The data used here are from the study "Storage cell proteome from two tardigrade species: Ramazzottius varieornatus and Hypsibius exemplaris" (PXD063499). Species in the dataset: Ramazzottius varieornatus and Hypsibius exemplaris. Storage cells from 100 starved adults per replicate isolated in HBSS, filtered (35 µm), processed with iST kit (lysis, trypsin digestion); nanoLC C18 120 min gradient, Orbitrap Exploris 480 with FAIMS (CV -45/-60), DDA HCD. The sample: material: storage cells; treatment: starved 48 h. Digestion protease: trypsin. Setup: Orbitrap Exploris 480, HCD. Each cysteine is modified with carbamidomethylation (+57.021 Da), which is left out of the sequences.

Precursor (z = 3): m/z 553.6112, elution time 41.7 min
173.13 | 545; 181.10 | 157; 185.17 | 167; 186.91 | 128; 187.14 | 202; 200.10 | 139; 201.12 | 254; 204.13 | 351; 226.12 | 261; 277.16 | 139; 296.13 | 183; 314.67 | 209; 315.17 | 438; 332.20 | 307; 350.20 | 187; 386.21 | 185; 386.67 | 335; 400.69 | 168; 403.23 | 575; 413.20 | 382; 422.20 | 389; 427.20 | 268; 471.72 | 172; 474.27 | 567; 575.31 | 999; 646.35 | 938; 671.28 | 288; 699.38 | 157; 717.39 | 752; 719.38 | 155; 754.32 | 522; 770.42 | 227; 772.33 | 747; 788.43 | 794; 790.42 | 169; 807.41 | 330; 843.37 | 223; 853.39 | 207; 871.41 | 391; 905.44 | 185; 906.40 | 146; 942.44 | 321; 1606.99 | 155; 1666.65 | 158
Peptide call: ASHM(+15.99)LDTVAAATAAQGK
Reliability: almost certain
Modified residues: oxidation on M4 | Error: +1.4 ppm | Matched intensity: 78% | Cleavages seen: 11 of 16 | Protein's organism: Ramazzottius varieornatus | Observed mass: 1657.812 Da | Order not fixed by the main ion series: A1-H3, M4-D6, G16-K17
Peak annotations:
173.13 | 545 "internal-TV-CO"; 181.10 | 157 "?"; 185.17 | 167 "?"; 186.91 | 128 "?"; 187.14 | 202 "?"; 200.10 | 139 "internal-AQ"; 201.12 | 254 "internal-TV"; 204.13 | 351 "y2"; 226.12 | 261 "?"; 277.16 | 139 "?"; 296.13 | 183 "b3"; 314.67 | 209 "y7-H2O++"; 315.17 | 438 "y3-NH3"; 332.20 | 307 "y3"; 350.20 | 187 "y8-H2O++"; 386.21 | 185 "y4-NH3"; 386.67 | 335 "b7++"; 400.69 | 168 "?"; 403.23 | 575 "y4"; 413.20 | 382 "?"; 422.20 | 389 "?"; 427.20 | 268 "b8-H2O++"; 471.72 | 172 "b9++"; 474.27 | 567 "y5"; 575.31 | 999 "y6"; 646.35 | 938 "y7"; 671.28 | 288 "b6"; 699.38 | 157 "y8-H2O"; 717.39 | 752 "y8"; 719.38 | 155 "?"; 754.32 | 522 "b7-H2O"; 770.42 | 227 "y9-H2O"; 772.33 | 747 "b7"; 788.43 | 794 "y9"; 790.42 | 169 "?"; 807.41 | 330 "b8-CH4SO"; 843.37 | 223 "?"; 853.39 | 207 "b8-H2O"; 871.41 | 391 "b8"; 905.44 | 185 "?"; 906.40 | 146 "?"; 942.44 | 321 "b9"; 1606.99 | 155 "?"; 1666.65 | 158 "?"